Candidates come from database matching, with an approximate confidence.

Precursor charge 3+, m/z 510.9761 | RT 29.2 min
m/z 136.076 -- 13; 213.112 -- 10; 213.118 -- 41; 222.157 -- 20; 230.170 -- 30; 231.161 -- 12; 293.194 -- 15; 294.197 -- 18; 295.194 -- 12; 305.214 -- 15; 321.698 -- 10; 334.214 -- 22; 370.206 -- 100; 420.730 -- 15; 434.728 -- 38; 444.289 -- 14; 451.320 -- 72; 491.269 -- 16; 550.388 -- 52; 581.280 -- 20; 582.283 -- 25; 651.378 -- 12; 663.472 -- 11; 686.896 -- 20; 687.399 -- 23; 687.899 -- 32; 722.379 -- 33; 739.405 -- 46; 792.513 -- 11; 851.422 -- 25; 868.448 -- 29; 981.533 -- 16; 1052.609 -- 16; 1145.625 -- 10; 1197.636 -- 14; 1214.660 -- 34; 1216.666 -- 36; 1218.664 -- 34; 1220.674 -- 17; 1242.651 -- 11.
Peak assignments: 370.206 b3++, 451.320 y1, 550.388 y2, 739.405 b3, 434.728 b4++, 722.379 b3-NH3, 868.448 b4, 851.422 b4-NH3, 981.533 b5, 491.269 b5++, 305.214 cleaved tag, 136.076 immonium Y, 231.161 b1++, 792.513 y4, 663.472 y3
Best candidate: [TMTpro]-RYDEIVK[TMTpro] 99%
Modified residues: a TMTpro tag on the N-terminus and a TMTpro tag on K7 | Bonds covered: 5 of 6 | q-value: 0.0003 | Residues the ladder does not order: Y2-D3

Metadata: The analysed material came from Rattus norvegicus. Protein cleavage by trypsin. Peptides were fragmented with HCD and the spectra were recorded on Orbitrap Fusion.